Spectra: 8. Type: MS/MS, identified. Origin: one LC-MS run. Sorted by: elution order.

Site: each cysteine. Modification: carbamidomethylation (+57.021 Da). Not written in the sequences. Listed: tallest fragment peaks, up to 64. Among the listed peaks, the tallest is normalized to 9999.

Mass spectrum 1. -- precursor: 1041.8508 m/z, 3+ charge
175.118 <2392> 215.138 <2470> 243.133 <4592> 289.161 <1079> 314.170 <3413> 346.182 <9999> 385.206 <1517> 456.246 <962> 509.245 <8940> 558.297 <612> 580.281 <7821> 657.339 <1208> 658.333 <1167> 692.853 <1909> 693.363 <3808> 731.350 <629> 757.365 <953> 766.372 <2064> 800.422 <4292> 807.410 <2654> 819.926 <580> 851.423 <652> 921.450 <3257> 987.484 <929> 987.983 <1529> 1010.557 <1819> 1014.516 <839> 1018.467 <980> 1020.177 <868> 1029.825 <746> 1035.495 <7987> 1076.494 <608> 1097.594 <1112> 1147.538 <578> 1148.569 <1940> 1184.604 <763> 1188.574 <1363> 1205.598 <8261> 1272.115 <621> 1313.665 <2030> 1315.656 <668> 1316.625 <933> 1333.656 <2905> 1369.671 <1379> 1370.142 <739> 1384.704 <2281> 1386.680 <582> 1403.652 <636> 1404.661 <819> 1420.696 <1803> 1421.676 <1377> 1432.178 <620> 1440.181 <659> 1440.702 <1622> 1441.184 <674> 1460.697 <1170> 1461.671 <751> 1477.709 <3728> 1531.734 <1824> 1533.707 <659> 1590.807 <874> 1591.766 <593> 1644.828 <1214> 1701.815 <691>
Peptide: LEAAATSRPLSSEAM(+15.99)LGSQGLNNNLAYGNR with an M+2 precursor, confident, 99%
Share of listed intensity explained: 85% | Precursor neutral mass: 3122.531 Da (M+2 peak)
Fragment annotation: 175.12 y1 | 289.16 y2 | 346.18 y3 | 509.25 y4 | 580.28 y5 | 693.36 y6 | 807.41 y7 | 921.45 y8 | 1035.50 y9 | 1148.57 y10 | 1205.60 y11 | 1333.66 y12 | 1420.70 y13 | 1477.71 y14 | 1590.81 y15 | 243.13 b2 | 314.17 b3 | 385.21 b4 | 456.25 b5 | 800.42 b8 | 1010.56 b10 | 1097.59 b11 | 1313.67 b13 | 657.34 b13^2 | 1384.70 b14 | 692.85 b14^2 | 1531.73 b15 | 766.37 b15^2 | 1644.83 b16 | 851.42 b17^2 | 987.48 b20^2 | 1018.47 y9-17 | 1188.57 y11-17 | 1316.63 y12-17 | 1403.65 y13-17 | 1460.70 y14-17 | 757.37 b15-18^2 | 215.14 a2 | 987.98 b20^2 13C | 1404.66 y13-17 13C

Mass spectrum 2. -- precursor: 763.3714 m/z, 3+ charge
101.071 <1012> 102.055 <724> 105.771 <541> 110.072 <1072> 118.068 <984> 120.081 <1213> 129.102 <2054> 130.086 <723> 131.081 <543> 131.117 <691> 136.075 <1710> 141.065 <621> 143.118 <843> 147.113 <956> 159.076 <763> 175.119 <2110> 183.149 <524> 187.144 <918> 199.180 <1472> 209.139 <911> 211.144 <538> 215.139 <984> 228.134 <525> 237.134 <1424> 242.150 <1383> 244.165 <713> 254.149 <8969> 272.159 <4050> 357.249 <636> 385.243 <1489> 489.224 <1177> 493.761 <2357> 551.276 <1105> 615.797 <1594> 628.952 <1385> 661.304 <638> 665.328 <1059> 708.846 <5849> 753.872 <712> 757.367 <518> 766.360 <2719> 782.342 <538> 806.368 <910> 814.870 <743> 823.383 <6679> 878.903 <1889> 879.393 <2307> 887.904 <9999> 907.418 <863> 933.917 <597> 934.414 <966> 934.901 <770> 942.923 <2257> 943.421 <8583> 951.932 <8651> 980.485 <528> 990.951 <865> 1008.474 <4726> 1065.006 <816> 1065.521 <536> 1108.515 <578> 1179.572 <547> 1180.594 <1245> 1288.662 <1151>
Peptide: GTLLQENDSVEDEIVRPCGR with an M+1 precursor, confident, 99%
Share of listed intensity explained: 75% | Precursor neutral mass: 2287.092 Da (M+1 peak)
Fragment annotation: 175.12 y1 | 489.22 y4 | 493.76 y8^2 | 551.28 y9^2 | 615.80 y10^2 | 665.33 y11^2 | 708.85 y12^2 | 766.36 y13^2 | 823.38 y14^2 | 887.90 y15^2 | 951.93 y16^2 | 1008.47 y17^2 | 1065.01 y18^2 | 159.08 b2 | 272.16 b3 | 385.24 b4 | 814.87 y14-17^2 | 878.90 y15-18^2 | 879.39 y15-17^2 | 942.92 y16-18^2 | 943.42 y16-17^2 | 141.07 b2-18 | 254.15 b3-18 | 131.08 a2 | 244.17 a3 | 357.25 a4 | 757.37 precursor-17^3 | 187.14 int(TL-28) | 215.14 int(TL) | 242.15 int(LQ) | 101.07 immonium Q | 102.06 immonium E

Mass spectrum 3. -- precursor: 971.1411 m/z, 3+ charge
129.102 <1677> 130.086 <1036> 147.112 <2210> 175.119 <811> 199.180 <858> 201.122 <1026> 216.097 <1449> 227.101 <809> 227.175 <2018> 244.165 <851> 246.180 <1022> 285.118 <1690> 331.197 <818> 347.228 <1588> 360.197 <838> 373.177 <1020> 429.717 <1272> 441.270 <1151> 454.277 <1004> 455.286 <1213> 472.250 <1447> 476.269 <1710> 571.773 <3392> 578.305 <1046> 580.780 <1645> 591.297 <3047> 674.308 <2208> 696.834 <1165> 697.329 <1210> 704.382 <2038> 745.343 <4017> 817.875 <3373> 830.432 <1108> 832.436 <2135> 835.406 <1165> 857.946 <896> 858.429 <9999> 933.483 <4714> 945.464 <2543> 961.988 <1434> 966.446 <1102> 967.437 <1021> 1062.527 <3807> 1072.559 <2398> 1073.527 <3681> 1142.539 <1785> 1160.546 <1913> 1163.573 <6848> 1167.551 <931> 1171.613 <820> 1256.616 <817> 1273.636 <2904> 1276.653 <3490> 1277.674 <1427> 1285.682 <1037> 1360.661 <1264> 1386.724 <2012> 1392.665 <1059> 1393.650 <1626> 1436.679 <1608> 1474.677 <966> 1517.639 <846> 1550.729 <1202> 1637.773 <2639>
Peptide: RSEVSDAISQSLSNCLTETQLDETVK with an M+1 precursor, confident, 99%
Share of listed intensity explained: 73% | Precursor neutral mass: 2910.401 Da (M+1 peak)
Fragment annotation: 147.11 y1 | 246.18 y2 | 347.23 y3 | 476.27 y4 | 591.30 y5 | 704.38 y6 | 832.44 y7 | 933.48 y8 | 1062.53 y9 | 1163.57 y10 | 1276.65 y11 | 1436.68 y12 | 1550.73 y13 | 1637.77 y14 | 373.18 b3 | 472.25 b4 | 674.31 b6 | 745.34 b7 | 858.43 b8 | 429.72 b8^2 | 945.46 b9 | 1073.53 b10 | 1160.55 b11 | 580.78 b11^2 | 1273.64 b12 | 1360.66 b13 | 817.88 b15^2 | 129.10 y1-18 | 130.09 y1-17 | 1167.55 y21-18^2 | 1142.54 b11-18 | 571.77 b11-18^2 | 1256.62 b12-17 | 830.43 a8 | 201.12 int(IS) | 216.10 int(SQ)

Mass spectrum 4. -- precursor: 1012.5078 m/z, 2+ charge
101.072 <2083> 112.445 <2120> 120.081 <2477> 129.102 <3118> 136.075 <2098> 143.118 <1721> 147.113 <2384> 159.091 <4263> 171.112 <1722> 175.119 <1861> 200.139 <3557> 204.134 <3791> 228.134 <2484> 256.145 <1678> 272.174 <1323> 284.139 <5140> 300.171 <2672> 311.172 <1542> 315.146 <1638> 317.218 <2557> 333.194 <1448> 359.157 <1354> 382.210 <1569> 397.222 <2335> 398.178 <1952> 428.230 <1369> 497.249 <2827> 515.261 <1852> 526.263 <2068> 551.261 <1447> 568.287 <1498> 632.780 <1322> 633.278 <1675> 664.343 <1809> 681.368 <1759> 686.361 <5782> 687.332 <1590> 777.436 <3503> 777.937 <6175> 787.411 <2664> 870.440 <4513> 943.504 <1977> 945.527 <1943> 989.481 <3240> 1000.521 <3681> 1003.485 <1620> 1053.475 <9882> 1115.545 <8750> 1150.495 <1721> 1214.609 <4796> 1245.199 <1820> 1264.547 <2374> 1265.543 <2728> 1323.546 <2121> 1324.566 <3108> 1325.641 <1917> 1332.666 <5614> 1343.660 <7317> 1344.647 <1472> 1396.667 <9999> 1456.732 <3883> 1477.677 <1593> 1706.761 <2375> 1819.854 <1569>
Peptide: GINPWIEVDGGVTPANAWK, fairly confident, 90%
Share of listed intensity explained: 39% | Precursor neutral mass: 2023.001 Da
Fragment annotation: 147.11 y1 | 333.19 y2 | 686.36 y6 | 787.41 y7 | 943.50 y9 | 1000.52 y10 | 1115.55 y11 | 1214.61 y12 | 1343.66 y13 | 1456.73 y14 | 870.44 y16^2 | 171.11 b2 | 382.21 b4 | 568.29 b5 | 681.37 b6 | 129.10 y1-18 | 1325.64 y13-18 | 551.26 b5-17 | 664.34 b6-17 | 143.12 a2 | 397.22 int(PWI) | 526.26 int(PWIE) | 159.09 immonium W

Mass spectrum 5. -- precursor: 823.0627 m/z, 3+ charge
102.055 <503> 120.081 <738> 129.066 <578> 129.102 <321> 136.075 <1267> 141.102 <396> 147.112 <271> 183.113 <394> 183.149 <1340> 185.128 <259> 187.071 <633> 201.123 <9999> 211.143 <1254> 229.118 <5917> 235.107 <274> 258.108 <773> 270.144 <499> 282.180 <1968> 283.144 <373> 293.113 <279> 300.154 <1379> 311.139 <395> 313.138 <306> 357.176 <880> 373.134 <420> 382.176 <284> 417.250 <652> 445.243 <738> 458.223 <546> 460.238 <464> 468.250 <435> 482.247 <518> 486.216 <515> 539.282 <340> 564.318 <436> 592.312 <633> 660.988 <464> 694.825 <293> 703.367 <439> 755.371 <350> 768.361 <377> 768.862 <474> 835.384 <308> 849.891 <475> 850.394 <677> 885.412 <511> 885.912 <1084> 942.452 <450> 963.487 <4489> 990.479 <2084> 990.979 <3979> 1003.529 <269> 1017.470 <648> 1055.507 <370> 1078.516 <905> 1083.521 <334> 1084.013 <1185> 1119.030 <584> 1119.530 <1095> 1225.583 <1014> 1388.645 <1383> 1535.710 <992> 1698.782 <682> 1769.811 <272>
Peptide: DLAGEPLAYFYFDPYSRPSEK with an M+2 precursor, confident, 99%
Share of listed intensity explained: 87% | Precursor neutral mass: 2466.166 Da (M+2 peak)
Fragment annotation: 147.11 y1 | 460.24 y4 | 703.37 y6 | 963.49 y8 | 482.25 y8^2 | 1078.52 y9 | 1225.58 y10 | 1388.65 y11 | 694.83 y11^2 | 1535.71 y12 | 768.36 y12^2 | 1698.78 y13 | 849.89 y13^2 | 1769.81 y14 | 885.41 y14^2 | 990.48 y16^2 | 1119.03 y19^2 | 229.12 b2 | 300.15 b3 | 357.18 b4 | 486.22 b5 | 129.10 y1-18 | 201.12 a2 | 458.22 a5 | 129.07 int(AG) | 183.15 int(PL-28) | 185.13 int(LA) | 187.07 int(GE) | 211.14 int(PL) | 235.11 int(AY) | 258.11 int(AGE) | 282.18 int(PLA) | 283.14 int(YF-28) | 311.14 int(YF) | 382.18 int(AYF) | 445.24 int(PLAY) | 592.31 int(PLAYF) | 755.37 int(PLAYFY) | 102.06 immonium E | 120.08 immonium F | 136.08 immonium Y | 768.86 y12^2 13C | 850.39 y13^2 13C | 885.91 y14^2 13C | 990.98 y16^2 13C | 1119.53 y19^2 13C

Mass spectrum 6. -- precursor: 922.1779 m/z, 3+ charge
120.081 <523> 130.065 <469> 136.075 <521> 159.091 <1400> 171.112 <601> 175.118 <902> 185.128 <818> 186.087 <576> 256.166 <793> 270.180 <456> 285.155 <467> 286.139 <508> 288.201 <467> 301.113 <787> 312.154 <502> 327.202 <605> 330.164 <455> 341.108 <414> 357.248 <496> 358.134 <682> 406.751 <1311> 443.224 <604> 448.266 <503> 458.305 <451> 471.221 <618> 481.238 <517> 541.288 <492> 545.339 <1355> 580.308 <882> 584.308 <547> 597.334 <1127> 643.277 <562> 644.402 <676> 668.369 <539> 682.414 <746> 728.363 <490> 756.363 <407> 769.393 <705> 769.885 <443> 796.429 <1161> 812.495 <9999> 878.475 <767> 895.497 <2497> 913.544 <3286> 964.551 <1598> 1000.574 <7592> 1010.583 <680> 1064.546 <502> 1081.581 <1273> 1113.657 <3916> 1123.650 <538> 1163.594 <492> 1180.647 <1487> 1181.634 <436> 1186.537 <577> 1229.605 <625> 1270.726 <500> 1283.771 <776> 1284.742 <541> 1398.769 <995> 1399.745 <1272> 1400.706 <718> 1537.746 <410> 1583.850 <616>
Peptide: IAAANGVAQVWVGQDGLLSTPAVSGIIR with an M+1 precursor, confident, 99%
Share of listed intensity explained: 73% | Precursor neutral mass: 2763.512 Da (M+1 peak)
Fragment annotation: 175.12 y1 | 288.20 y2 | 458.31 y4 | 545.34 y5 | 644.40 y6 | 812.50 y8 | 406.75 y8^2 | 913.54 y9 | 1000.57 y10 | 1113.66 y11 | 1283.77 y13 | 1583.85 y16 | 185.13 b2 | 256.17 b3 | 327.20 b4 | 597.33 b7 | 668.37 b8 | 796.43 b9 | 895.50 b10 | 1081.58 b11 | 1180.65 b12 | 448.27 y9-18^2 | 481.24 b6-17 | 580.31 b7-17 | 878.48 b10-17 | 1064.55 b11-17 | 171.11 int(VA) | 186.09 int(AN) | 285.16 int(VGQ) | 286.14 int(DGL) | 301.11 int(GQD) | 358.13 int(GQDG) | 159.09 immonium W

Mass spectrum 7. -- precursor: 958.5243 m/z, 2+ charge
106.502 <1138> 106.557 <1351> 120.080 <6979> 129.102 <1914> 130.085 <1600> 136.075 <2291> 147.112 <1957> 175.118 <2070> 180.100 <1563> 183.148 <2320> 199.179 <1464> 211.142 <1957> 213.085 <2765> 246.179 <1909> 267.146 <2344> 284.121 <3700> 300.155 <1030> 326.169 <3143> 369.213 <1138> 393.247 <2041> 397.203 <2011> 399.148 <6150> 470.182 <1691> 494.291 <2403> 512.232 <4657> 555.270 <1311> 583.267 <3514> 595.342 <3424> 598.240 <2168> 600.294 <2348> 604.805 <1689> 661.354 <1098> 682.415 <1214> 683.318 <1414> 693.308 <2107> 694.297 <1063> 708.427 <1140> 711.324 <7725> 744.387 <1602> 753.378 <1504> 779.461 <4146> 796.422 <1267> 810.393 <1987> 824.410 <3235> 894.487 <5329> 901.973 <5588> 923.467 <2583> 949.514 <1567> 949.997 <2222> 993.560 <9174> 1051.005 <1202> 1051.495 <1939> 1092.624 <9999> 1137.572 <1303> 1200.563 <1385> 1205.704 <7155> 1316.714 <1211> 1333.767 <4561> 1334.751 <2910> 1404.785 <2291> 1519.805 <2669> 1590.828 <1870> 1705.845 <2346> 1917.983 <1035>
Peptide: LPDADAQLVVDALTTFVK, confident, 99%
Share of listed intensity explained: 75% | Precursor neutral mass: 1915.034 Da
Fragment annotation: 147.11 y1 | 246.18 y2 | 393.25 y3 | 494.29 y4 | 595.34 y5 | 708.43 y6 | 779.46 y7 | 894.49 y8 | 993.56 y9 | 1092.62 y10 | 1205.70 y11 | 1333.77 y12 | 1404.79 y13 | 901.97 y17^2 | 211.14 b2 | 326.17 b3 | 397.20 b4 | 512.23 b5 | 583.27 b6 | 711.32 b7 | 824.41 b8 | 923.47 b9 | 1137.57 b11 | 129.10 y1-18 | 130.09 y1-17 | 693.31 b7-18 | 694.30 b7-17 | 183.15 a2 | 369.21 a4 | 555.27 a6 | 949.51 precursor-18^2 | 950.00 precursor-17^2 | 213.09 int(PD) | 284.12 int(PDA) | 300.16 int(DAL) | 399.15 int(PDAD) | 470.18 int(PDADA) | 598.24 int(PDADAQ) | 120.08 immonium F

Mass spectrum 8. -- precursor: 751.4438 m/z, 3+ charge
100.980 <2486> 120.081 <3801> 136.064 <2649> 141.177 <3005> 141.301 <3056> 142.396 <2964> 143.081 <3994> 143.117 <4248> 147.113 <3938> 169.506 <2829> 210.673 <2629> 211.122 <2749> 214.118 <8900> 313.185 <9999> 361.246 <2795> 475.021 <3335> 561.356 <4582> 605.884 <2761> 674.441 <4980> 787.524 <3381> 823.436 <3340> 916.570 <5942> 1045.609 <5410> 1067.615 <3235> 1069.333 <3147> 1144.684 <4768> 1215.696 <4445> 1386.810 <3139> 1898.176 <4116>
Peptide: AAAVITDPIAIAVEEILTVTIK with an M+1 precursor, confident, 99%
Share of listed intensity explained: 54% | Precursor neutral mass: 2251.310 Da (M+1 peak)
Fragment annotation: 147.11 y1 | 361.25 y3 | 561.36 y5 | 674.44 y6 | 787.52 y7 | 916.57 y8 | 1045.61 y9 | 1144.68 y10 | 1215.70 y11 | 143.08 b2 | 214.12 b3 | 313.19 b4

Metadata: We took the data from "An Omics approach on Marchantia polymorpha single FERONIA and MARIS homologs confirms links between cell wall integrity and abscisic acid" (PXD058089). Sampled organism(s): Marchantia polymorpha. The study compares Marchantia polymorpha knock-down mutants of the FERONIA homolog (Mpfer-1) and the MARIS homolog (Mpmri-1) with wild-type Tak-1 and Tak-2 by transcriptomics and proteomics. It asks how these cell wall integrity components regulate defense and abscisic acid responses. The sample: run type: fraction series; material: thallus with rhizoids; pooled conditions: Tak-1, Tak-2, Mpfer-1, Mpmri-1; extract: strong cation exchange fractionation; fraction: SCX fraction 8. The proteins had been digested by trypsin. Tandem mass spectra were obtained on Q Exactive Plus by means of HCD fragmentation.